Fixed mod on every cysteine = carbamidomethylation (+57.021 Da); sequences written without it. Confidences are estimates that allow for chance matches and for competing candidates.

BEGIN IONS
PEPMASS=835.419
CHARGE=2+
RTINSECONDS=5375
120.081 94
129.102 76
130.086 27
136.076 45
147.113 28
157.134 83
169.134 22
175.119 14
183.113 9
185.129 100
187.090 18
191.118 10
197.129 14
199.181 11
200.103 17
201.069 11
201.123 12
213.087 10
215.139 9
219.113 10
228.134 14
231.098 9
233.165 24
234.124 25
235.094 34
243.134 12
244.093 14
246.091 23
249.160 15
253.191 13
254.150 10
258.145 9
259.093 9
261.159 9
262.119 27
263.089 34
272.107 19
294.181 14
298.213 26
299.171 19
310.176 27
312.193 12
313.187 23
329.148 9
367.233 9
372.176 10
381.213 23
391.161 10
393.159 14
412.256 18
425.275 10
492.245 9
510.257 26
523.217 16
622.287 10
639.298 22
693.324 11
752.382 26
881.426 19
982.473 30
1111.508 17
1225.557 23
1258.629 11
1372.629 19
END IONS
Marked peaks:
147.113,y1
310.176,y2
381.213,y3
510.257,y4
639.298,y5
752.382,y6
881.426,y7
982.473,y8
1111.508,y9
1225.557,y10
1372.629,y11
185.129,b2
298.213,b3
129.102,y1-H2O
130.086,y1-NH3
492.245,y4-H2O
157.134,a2
213.087,internal-ET-H2O
215.139,internal-EL-CO
231.098,internal-ET
233.165,internal-IF-CO
234.124,internal-FN-CO
243.134,internal-EL
244.093,internal-NE
259.093,internal-EE
261.159,internal-IF
262.119,internal-FN
372.176,internal-ELE
391.161,internal-FNE
120.081,immonium F
136.076,immonium Y
Peptide: ALIFNETELEEAYK
Match probability: 0.99
Theoretical neutral mass: 1668.8247 Da
Intensity explained: 64%
Bond coverage: 12 of 13
Neutral mass: 1668.823 Da
Order not shown by the fragments: A1-L2

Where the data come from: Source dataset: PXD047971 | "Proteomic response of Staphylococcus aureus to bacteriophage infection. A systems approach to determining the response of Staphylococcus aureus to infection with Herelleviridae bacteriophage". The sample derives from Staphylococcus aureus. Conditions of this sample: strain: SA191REV (sequence type 239); material: cells; medium: LB. Enzyme: trypsin. Instrument for these spectra: Q Exactive HF.